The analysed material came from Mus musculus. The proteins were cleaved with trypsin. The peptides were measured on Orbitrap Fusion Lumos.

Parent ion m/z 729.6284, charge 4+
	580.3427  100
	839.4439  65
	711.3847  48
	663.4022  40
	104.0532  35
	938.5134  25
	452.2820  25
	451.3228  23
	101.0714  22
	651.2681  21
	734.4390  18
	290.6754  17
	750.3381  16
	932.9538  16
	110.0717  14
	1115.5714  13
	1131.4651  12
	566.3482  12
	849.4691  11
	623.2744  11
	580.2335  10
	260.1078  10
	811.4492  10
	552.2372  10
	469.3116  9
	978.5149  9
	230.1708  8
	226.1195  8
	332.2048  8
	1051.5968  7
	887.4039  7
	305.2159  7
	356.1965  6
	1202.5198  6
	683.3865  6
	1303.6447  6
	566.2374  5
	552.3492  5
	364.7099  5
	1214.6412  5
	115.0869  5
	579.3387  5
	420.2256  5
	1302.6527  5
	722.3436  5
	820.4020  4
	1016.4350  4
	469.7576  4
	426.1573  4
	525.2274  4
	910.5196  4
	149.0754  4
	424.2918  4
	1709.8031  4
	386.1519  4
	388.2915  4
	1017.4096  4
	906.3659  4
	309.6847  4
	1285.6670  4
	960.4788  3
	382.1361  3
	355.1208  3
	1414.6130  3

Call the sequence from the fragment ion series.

Neutral precursor mass: 2914.484 Da, from m/z 729.6284 at charge 4+.

y series, C-terminal residue first, counted from water plus a proton (19.018):
y1 451.3228: +432.3050 = K(+304.21)
y2 566.3482: +115.0254 = D
y3 663.4022: +97.0540 = P
y4 734.4390: +71.0368 = A
y5 849.4691: +115.0301 = D
y6 978.5149: +129.0458 = E
y7 1115.5714: +137.0565 = H
y8 1214.6412: +99.0698 = V
y9 1285.6670: +71.0258 = A
Last y ion to whole peptide (MH+): 1629.82 = a gap that this step does not resolve

We read the b series from the N-terminus, starting from a proton (1.007):
b1 452.2820: +451.2747 = F with the terminal +304.21
b2 580.3427: +128.0607 = Q
b3 711.3847: +131.0420 = M
b4 839.4439: +128.0592 = Q
b5 938.5134: +99.0695 = V
b6 1051.5968: +113.0834 = L/I

Given the precursor mass, the b ion at 1051.5968 and the y ion at 1285.6670 break bonds that are 579.24 apart: a gap that this step does not resolve

Reading, N- to C-terminus: [TMTpro]-FQMQVL<579.24>AVHEDAPDK[TMTpro] (unresolved stretches are given as masses). Leu and Ile weigh the same, so both are written L.

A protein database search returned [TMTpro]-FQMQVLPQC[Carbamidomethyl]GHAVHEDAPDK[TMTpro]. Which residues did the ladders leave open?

579.24 = PQC[Carbamidomethyl]GH (calculated 579.222)
Whole peptide: calculated 2914.472 Da, measured 2914.484.

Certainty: 99%
Peaks accounted for: 101.0714 is imm(Q), 104.0532 is imm(M), 110.0717 is imm(H), 226.1195 is int. PQ, 260.1078 is int. QM, 305.2159 is cleaved tag, 332.2048 is y3++, 355.1208 is int. C[Carbamidomethyl]GH, 382.1361 is int. HED, 386.1519 is int. PQC[Carbamidomethyl], 424.2918 is a1, 426.1573 is int. C[Carbamidomethyl]GHA, 451.3228 is y1, 452.2820 is b1, 552.3492 is a2, 566.3482 is y2, 580.2335 is int. PQC[Carbamidomethyl]GH, 580.3427 is b2, 651.2681 is int. PQC[Carbamidomethyl]GHA, 663.4022 is y3, 683.3865 is a3, 711.3847 is b3, 734.4390 is y4, 811.4492 is a4, 820.4020 is y12++, 839.4439 is b4, 849.4691 is y5, 910.5196 is a5, 932.9538 is y14++, 938.5134 is b5, 978.5149 is y6, 1051.5968 is b6, 1115.5714 is y7, 1214.6412 is y8, 1285.6670 is y9